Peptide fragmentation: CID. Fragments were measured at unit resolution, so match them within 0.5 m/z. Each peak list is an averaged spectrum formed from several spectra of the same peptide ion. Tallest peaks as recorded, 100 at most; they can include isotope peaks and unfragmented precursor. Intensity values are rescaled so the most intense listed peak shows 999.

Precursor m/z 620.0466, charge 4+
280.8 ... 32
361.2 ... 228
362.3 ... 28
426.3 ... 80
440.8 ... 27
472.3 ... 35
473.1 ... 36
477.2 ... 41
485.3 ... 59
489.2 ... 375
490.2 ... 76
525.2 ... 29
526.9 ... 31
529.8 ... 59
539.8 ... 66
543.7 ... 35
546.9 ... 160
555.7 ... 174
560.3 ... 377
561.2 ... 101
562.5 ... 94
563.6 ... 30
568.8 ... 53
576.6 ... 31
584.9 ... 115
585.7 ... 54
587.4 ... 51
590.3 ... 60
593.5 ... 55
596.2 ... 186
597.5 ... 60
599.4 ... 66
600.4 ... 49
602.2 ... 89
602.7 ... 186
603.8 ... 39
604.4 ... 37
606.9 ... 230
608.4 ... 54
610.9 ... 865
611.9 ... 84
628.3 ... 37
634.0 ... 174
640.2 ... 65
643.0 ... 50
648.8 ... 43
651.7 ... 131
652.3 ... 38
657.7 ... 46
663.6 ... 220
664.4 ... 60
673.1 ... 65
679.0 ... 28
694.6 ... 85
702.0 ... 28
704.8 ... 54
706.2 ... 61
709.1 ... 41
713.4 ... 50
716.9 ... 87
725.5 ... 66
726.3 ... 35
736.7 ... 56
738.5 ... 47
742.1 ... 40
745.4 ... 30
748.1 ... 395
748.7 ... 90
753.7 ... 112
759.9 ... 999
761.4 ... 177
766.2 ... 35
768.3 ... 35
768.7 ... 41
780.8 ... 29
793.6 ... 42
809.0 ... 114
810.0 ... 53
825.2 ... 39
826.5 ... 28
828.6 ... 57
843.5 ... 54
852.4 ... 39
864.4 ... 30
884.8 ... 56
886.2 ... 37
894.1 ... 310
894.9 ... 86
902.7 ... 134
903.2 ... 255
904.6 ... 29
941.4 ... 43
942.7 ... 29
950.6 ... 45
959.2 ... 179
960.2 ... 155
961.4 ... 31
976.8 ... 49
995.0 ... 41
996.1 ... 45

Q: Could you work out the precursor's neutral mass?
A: Taking the proton mass 1.00728 off the m/z and then multiplying by 4 gives 2476.157 Da.

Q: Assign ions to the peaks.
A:
361.2,y3
362.3,y3 M+1
489.2,y4
490.2,y4 M+1
560.3,y5
561.2,y5 M+1
716.9,y19³⁺
759.9,y20³⁺
809.0,b14²⁺
894.1,b16-H2O²⁺
903.2,b16²⁺

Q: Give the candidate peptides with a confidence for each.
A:
1) TVEDAVKEM[+15.9949]LEHM[+15.9949]ASTLAQGER (0.99)